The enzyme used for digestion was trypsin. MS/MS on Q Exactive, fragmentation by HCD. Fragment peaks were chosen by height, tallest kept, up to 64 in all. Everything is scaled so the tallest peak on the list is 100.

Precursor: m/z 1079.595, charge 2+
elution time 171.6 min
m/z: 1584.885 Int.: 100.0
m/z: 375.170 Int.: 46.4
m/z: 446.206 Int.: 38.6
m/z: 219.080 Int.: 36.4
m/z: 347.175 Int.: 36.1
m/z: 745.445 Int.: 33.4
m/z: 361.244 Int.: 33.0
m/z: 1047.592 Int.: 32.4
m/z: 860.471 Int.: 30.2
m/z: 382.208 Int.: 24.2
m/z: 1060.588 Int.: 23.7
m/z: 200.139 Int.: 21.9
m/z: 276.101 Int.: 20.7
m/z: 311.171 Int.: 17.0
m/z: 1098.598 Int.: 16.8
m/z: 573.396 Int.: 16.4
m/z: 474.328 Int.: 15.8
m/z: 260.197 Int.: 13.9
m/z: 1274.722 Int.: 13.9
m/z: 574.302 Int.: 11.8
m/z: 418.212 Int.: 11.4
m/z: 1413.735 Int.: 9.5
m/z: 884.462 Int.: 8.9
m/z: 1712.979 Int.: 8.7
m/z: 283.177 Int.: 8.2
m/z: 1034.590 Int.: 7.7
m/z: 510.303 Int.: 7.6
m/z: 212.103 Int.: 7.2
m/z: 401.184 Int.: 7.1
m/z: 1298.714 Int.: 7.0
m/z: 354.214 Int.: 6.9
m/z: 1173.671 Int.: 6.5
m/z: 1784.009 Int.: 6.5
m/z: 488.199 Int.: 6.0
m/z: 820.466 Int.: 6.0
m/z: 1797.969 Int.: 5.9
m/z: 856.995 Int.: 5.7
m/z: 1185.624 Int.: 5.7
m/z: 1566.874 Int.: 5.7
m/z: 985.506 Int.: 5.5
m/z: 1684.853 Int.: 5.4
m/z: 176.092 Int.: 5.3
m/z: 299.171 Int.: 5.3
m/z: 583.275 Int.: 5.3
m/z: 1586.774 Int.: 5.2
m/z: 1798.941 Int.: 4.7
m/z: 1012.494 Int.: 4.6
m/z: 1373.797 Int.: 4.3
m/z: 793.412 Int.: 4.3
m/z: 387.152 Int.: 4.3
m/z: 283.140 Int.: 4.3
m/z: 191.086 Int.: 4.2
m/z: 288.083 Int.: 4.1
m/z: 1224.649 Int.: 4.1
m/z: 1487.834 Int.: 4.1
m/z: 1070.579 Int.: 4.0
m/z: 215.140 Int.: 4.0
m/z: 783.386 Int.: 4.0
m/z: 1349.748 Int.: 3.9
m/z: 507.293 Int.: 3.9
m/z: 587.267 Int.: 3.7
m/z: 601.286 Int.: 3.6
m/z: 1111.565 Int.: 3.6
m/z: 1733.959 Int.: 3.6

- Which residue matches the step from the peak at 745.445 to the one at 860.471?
  The gap comes to 115.026. The residue that fits is asparagine (N) with deamidation, residue mass 115.027.

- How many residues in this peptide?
  A total of 21 residues.

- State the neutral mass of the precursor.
  2157.175 Da, which is the difference m/z − 1.00728 multiplied by 2.

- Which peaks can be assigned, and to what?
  [(191.086, "a2"), (200.139, "int(AK)"), (212.103, "b3-CH4SO"), (215.140, "int(TI)"), (219.080, "b2"), (260.197, "y2"), (276.101, "b3"), (288.083, "int(N(deam)GD)"), (299.171, "int(AGVA)"), (311.171, "b4-CH4SO"), (347.175, "a4"), (361.244, "y3"), (375.170, "b4"), (382.208, "b5-CH4SO"), (387.152, "int(N(deam)GDV)"), (418.212, "a5"), (446.206, "b5"), (474.328, "y4"), (510.303, "b6-CH4SO"), (573.396, "y5"), (574.302, "b6"), (745.445, "y7"), (820.466, "b9-CH4SO"), (856.995, "y16²⁺"), (860.471, "y8"), (884.462, "b9"), (985.506, "b10"), (1047.592, "precursor-CH4SO²⁺"), (1060.588, "y10"), (1070.579, "precursor-H2O²⁺"), (1098.598, "b11"), (1173.671, "y11"), (1185.624, "b12"), (1274.722, "y12"), (1298.714, "b13"), (1349.748, "b14-CH4SO"), (1373.797, "y13"), (1413.735, "b14"), (1487.834, "y14"), (1566.874, "y15-H2O"), (1584.885, "y15"), (1684.853, "b17"), (1712.979, "y16"), (1784.009, "y17")]

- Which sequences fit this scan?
  #1 M(ox)AGVAKPNVTISIN(deam)GDVITIK (very strong)

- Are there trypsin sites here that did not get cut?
  Missed cleavages: none.